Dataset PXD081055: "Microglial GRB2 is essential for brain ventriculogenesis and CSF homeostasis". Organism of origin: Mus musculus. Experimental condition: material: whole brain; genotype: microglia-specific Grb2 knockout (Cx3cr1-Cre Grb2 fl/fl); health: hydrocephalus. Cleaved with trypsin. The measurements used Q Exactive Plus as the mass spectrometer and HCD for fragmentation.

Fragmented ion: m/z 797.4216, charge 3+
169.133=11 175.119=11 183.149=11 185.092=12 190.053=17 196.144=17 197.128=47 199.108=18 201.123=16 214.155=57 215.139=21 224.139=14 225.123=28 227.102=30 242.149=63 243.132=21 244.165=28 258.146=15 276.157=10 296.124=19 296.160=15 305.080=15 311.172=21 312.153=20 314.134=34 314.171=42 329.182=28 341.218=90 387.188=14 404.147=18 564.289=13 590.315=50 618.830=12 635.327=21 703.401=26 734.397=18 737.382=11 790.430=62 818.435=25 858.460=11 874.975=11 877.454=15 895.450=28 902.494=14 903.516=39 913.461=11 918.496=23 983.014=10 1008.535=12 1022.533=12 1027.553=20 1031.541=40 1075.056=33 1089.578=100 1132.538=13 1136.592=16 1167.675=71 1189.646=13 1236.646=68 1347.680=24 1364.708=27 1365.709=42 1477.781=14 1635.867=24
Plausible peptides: {"QLSPESLGTLQFGELSLGKEEK": "confident"}
PTMs: none
Formula: C105H172N26O37
Error: +2.2 ppm
Matched intensity: 71%
From protein: Microtubule-associated protein 1A (Map1a, Q9QYR6)
Location: 1203-1224
Order not shown by the fragments: Q1-L2, G8-T9, G13-E14, G18-E20, E21-K22
Peak assignments: 276.157 is y2 | 590.315 is y5 | 703.401 is y6 | 790.430 is y7 | 903.516 is y8 | 1089.578 is y10 | 1236.646 is y11 | 618.830 is y11^2+ | 1364.708 is y12 | 1477.781 is y13 | 1635.867 is y15 | 818.435 is y15^2+ | 874.975 is y16^2+ | 918.496 is y17^2+ | 983.014 is y18^2+ | 1031.541 is y19^2+ | 1075.056 is y20^2+ | 242.149 is b2 | 329.182 is b3 | 913.461 is b9 | 258.146 is y2-H2O | 387.188 is y3-H2O | 1347.680 is y12-NH3 | 1022.533 is y19-H2O^2+ | 224.139 is b2-H2O | 225.123 is b2-NH3 | 311.172 is b3-H2O | 312.153 is b3-NH3 | 737.382 is b7-H2O | 895.450 is b9-H2O | 1008.535 is b10-H2O | 1136.592 is b11-H2O | 214.155 is a2 | 185.092 is internal-SP | 197.128 is internal-TL-H2O | 199.108 is internal-PE-CO | 201.123 is internal-LS | 215.139 is internal-TL | 227.102 is internal-PE | 243.132 is internal-EL | 296.124 is internal-SPE-H2O | 314.134 is internal-SPE | 1365.709 is y12 isotope